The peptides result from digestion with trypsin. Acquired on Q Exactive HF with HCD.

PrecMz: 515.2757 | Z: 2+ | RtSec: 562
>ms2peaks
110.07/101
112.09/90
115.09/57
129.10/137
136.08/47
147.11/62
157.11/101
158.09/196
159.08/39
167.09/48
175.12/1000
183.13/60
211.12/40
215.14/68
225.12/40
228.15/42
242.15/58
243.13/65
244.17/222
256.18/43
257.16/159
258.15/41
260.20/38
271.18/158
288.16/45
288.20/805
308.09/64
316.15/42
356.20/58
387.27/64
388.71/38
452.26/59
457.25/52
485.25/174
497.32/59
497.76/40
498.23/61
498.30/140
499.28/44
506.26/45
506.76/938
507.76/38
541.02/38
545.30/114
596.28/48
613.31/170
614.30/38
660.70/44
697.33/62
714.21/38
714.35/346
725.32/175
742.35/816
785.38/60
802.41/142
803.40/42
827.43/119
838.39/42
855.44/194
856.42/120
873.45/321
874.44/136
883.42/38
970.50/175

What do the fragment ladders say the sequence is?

The precursor, m/z 515.2757 with charge state 2+, has neutral mass 1028.537 Da.

y series | from C-terminus | start H2O + H+ (19.018):
y1 175.12: +156.10 = R
y2 288.20: +113.08 = L/I
y ion 802.41: +514.21 = residues left unassigned
y ion 873.45: +71.04 = A
From the last y ion to the whole peptide (MH+): 156.09 = R

From the N-terminus, the b series, with one proton (1.007) as its origin:
b2 228.15: +227.14 = a gap that may be A + R, or L/I + N, or Q + V (this step gives no order)
b4 485.25: +257.10 = a gap that may be A + W, or C(+57.02) + P, or E + Q (this step gives no order)
b5 613.31: +128.06 = Q
b6 742.35: +129.04 = E
b7 855.44: +113.09 = L/I
Interval from the last b ion to the full peptide (MH+ less H2O): 156.09 = R

Together the steps give RA<257.10>QELR, with each open stretch written as its mass. Any L could be I.

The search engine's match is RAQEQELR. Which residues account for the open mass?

Gap 257.10 -> QE (257.101)
Calculated mass 1028.536 Da; observed 1028.537 Da.

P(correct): 99%
Assignments: 175.12: y1; 506.76: parent-NH3(2+); 742.35: b6; 288.20: y2; 714.35: a6; 873.45: y7; 158.09: y1-NH3; 855.44: b7; 725.32: b6-NH3; 485.25: b4; 613.31: b5; 271.18: y2-NH3; 802.41: y6; 856.42: y7-NH3; 157.11: y1-H2O; 112.09: imm. R-NH3; 215.14: int EL-CO; 243.13: int EL; 785.38: y6-NH3; 457.25: a4; 596.28: b5-NH3; 228.15: b2; 211.12: b2-NH3; 225.12: int EL-H2O